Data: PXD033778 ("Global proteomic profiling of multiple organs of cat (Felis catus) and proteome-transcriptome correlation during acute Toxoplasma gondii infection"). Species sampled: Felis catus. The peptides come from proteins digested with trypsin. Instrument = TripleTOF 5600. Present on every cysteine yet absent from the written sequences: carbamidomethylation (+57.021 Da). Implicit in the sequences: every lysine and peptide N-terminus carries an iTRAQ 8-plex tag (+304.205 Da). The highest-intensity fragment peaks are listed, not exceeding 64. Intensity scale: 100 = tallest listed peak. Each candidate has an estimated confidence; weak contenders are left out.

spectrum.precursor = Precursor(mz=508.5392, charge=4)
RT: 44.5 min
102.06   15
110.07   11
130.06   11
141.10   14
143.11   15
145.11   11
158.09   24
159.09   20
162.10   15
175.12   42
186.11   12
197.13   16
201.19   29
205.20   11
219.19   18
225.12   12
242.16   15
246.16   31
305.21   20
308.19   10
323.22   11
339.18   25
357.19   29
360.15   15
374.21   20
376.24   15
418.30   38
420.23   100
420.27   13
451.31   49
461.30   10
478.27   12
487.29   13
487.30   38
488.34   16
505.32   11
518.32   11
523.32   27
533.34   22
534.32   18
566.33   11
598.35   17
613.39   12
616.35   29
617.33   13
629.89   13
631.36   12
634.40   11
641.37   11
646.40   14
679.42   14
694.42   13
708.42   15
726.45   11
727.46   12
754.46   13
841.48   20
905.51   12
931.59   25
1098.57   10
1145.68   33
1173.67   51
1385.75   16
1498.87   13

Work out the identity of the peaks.
102.06 [immonium E], 175.12 [y1], 246.16 [y2], 357.19 [y3-NH3], 374.21 [y3], 420.23 [b1], 487.30 [y4], 616.35 [y5], 646.40 [b3], 708.42 [b9 2+], 1173.67 [b7], 1385.75 [y11]

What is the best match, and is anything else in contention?
DIILREELEELQAR (almost certain)

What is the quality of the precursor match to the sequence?
Expected m/z 508.5401; deviation -1.9 ppm.

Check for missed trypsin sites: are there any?
1, after R5.

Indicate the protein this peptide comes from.
NADH-cytochrome b5 reductase (CYB5R1, A0ABI7XJ57), residues 219 to 232.

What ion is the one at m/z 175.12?
That peak, m/z 175.12, is y1: the last residue (R), charge 1+.